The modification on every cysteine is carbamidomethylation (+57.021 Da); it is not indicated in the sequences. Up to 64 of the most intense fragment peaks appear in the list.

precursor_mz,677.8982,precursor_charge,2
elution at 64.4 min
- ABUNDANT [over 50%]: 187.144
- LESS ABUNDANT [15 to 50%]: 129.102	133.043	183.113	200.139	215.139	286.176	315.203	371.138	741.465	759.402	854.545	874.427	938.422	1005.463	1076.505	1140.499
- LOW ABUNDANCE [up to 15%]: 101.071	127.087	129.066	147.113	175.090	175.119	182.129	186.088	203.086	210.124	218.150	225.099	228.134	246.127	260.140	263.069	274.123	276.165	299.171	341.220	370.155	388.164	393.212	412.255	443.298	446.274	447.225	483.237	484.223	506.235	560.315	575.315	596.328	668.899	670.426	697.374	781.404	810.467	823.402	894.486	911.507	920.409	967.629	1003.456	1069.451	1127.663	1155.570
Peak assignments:
147.113: y1
218.150: y2
315.203: y3
443.298: y4
670.426: y6
741.465: y7
854.545: y8
967.629: y9
1127.663: y10
228.134: b2
388.164: b3
129.102: y1-18
210.124: b2-18
370.155: b3-18
371.138: b3-17
483.237: b4-18
484.223: b4-17
596.328: b5-18
781.404: b7-18
894.486: b8-18
101.071: a1
200.139: a2
668.899: p-18^2
299.171: int. IAN
412.255: int. IIAN
133.043: Imm-C(cam)
Best hit: QVCIIANLKPAK
Conf.: very high
Also possible: none in contention
Modified residues: only the fixed ones | Monoisotopic mass: 1353.7802 Da | Mass error: +1.2 ppm | Intensity explained: 38% | Bonds covered: 9 of 11 | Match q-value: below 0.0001 | Protein match: Methionine--tRNA ligase (metG, A0ABN0BCT8) | Organism: Helicobacter cinaedi | Precursor neutral mass: 1353.782 Da | Order not shown by the fragments: Q1-V2, N7-L8
Apparently also in the isolation window: TIAMDM(ox)TEGLTR [z=2] - y1 175.119, b2 215.139, y2 276.165, b3 286.176, y4 446.274, y5 575.315, y7 823.402, y8 938.422, y10 1140.499

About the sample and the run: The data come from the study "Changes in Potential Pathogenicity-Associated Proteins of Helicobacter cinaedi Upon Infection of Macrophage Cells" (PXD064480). Derived from Helicobacter cinaedi CCUG 18818 = ATCC BAA-847. Experimental condition: strain: ATCC BAA-847. The digestion used trypsin. Which instrument? Q Exactive HF.